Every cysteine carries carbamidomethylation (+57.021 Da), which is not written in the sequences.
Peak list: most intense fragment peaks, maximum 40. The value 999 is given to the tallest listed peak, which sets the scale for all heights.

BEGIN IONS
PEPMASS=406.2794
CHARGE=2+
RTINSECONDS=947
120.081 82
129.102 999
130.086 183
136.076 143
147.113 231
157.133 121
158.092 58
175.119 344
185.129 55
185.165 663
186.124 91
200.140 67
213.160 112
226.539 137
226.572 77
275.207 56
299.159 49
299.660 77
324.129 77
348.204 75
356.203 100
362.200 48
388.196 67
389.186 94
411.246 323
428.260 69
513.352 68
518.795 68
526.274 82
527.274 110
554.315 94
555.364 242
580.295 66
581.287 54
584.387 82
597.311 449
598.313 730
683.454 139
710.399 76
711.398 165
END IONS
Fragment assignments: 175.119 y1, 555.364 y5, 683.454 y6, 158.092 y1-NH3
Matches:
#1 KKGILPR 90%
Mods: none | Elemental formula: C37H70N12O8 | Mass error: +0.4 ppm | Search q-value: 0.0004 | Species: Fervidobacterium pennivorans | Measured neutral mass: 810.544 Da | Residues whose order the peaks leave open: G3-P6

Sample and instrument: Organism(s): Fervidobacterium pennivorans DSM 9078. The study asks which enzymes the thermophilic anaerobe Fervidobacterium pennivorans DSM 9078 uses to degrade chicken feather keratin. Cells were grown with feather or glucose as the sole carbon source, and both the cellular proteome and the exoproteome were analysed by label-free shotgun proteomics. Recorded for this sample: strain: DSM 9078; genome: CP003260. The digest was prepared with trypsin. The instrument used was Orbitrap Exploris 480.